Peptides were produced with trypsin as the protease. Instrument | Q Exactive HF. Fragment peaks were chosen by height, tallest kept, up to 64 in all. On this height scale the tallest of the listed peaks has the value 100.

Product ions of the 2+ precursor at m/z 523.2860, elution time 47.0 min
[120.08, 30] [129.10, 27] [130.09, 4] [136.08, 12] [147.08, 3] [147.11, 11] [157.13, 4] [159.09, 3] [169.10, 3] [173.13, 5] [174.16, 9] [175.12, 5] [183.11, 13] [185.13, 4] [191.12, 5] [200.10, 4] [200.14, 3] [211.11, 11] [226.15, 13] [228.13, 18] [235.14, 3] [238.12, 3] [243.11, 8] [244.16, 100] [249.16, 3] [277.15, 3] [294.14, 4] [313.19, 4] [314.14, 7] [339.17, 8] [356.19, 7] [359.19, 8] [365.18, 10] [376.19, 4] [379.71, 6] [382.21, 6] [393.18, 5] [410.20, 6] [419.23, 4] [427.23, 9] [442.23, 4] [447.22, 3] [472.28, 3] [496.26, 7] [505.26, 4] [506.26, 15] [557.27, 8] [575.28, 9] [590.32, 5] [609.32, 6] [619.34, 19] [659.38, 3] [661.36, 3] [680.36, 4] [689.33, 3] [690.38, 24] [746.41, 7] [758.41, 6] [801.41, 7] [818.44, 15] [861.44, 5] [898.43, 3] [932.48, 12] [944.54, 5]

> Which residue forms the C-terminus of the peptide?
Lysine, i.e. K.

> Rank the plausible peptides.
{"LNQALFDPK": "99%"}

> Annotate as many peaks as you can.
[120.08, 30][F immonium] [129.10, 27][y(1)-H2O] [130.09, 4][y(1)-NH3] [136.08, 12][none] [147.08, 3][none] [147.11, 11][y(1)] [157.13, 4][int AL-CO] [159.09, 3][none] [169.10, 3][none] [173.13, 5][none] [174.16, 9][none] [175.12, 5][none] [183.11, 13][none] [185.13, 4][int AL] [191.12, 5][none] [200.10, 4][int QA] [200.14, 3][a(2)] [211.11, 11][b(2)-NH3] [226.15, 13][y(2)-H2O] [228.13, 18][b(2)] [235.14, 3][none] [238.12, 3][none] [243.11, 8][int NQ] [244.16, 100][y(2)] [249.16, 3][none] [277.15, 3][none] [294.14, 4][none] [313.19, 4][int QAL] [314.14, 7][int NQA] [339.17, 8][b(3)-NH3] [356.19, 7][b(3)] [359.19, 8][y(3)] [365.18, 10][none] [376.19, 4][int LFD] [379.71, 6][none] [382.21, 6][none] [393.18, 5][none] [410.20, 6][b(4)-NH3] [419.23, 4][none] [427.23, 9][b(4)] [442.23, 4][none] [447.22, 3][int ALFD] [472.28, 3][none] [496.26, 7][none] [505.26, 4][none] [506.26, 15][y(4)] [557.27, 8][none] [575.28, 9][none] [590.32, 5][none] [609.32, 6][none] [619.34, 19][y(5)] [659.38, 3][none] [661.36, 3][none] [680.36, 4][none] [689.33, 3][none] [690.38, 24][y(6)] [746.41, 7][none] [758.41, 6][none] [801.41, 7][y(7)-NH3] [818.44, 15][y(7)] [861.44, 5][none] [898.43, 3][none] [932.48, 12][y(8)] [944.54, 5][none]

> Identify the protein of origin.
Glucan endo-1,3-beta-D-glucosidase 1 (ENG1, Q5AIR7), residues 1101 to 1109.